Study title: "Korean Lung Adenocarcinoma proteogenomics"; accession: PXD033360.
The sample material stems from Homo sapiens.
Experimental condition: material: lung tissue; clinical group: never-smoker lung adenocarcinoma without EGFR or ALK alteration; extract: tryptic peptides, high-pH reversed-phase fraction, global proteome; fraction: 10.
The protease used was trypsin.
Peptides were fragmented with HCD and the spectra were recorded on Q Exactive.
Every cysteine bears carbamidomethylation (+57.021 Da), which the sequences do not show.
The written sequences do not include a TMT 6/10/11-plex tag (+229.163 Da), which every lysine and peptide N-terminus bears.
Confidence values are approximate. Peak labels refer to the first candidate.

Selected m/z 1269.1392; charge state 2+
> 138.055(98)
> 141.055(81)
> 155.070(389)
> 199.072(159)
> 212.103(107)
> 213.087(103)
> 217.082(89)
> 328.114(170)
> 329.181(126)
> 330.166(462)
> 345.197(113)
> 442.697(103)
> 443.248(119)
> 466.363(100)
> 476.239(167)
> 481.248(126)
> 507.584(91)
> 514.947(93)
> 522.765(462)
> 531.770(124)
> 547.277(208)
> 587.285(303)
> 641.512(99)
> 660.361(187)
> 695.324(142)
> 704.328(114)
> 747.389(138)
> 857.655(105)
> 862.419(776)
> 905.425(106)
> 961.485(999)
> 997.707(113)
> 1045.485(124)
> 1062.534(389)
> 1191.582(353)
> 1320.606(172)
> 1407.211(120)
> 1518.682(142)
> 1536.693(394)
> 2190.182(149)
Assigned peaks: 199.072 = int. ES-H2O | 217.082 = int. ES | 329.181 = y3-H2O | 330.166 = y3-NH3 | 345.197 = b1 | 443.248 = int. SEII | 476.239 = b2 | 547.277 = b3 | 660.361 = b4 | 747.389 = b5 | 862.419 = b6 | 961.485 = b7 | 1062.534 = b8 | 1191.582 = b9 | 1320.606 = b10 | 1518.682 = b12-H2O | 1536.693 = b12
Candidate sequences: {"DMALSDVTEESEIISELVQTV": "99%"}
Modified residues: only the fixed ones
Theoretical neutral mass: 2536.2669 Da
Matched intensity: 59%
Backbone bonds with an ion: 11 of 20
From protein: Tissue alpha-L-fucosidase (FUCA1, P04066)
Location: 309-329
Taxon: Homo sapiens